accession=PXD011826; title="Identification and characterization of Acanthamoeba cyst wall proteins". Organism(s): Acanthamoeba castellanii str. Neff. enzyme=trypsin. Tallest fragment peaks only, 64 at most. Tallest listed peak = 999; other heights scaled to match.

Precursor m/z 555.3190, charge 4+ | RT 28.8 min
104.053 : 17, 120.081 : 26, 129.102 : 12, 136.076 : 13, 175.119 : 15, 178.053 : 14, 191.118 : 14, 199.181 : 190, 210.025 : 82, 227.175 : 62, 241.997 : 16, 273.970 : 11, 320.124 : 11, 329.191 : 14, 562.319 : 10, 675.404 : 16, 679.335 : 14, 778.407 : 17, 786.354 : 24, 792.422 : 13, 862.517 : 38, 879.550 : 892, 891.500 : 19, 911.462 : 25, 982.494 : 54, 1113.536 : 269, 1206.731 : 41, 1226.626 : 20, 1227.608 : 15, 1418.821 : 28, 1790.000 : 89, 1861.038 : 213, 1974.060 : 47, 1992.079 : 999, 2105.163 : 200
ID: IIMATNRPDVLDPALLRPGR
Estimated confidence: good
Mods: none; Formula: C97H168N30O27S; Mass error: +2.4 ppm; Explained intensity: 80%; Backbone bonds with an ion: 9 of 19; Taxon: Acanthamoeba castellanii; Order not shown by the fragments: T5-R7, P8-D9, V10-D12, P13-R17, P18-G19
Explained peaks:
y18	1992.079
y8	879.550
y17	1861.038
y19	2105.163
a2	199.181
y16	1790.000
b2	227.175
y18-H2O	1974.060
y11	1206.731
y8-NH3	862.517
y13	1418.821
imm(M)	104.053
y1	175.119
y3	329.191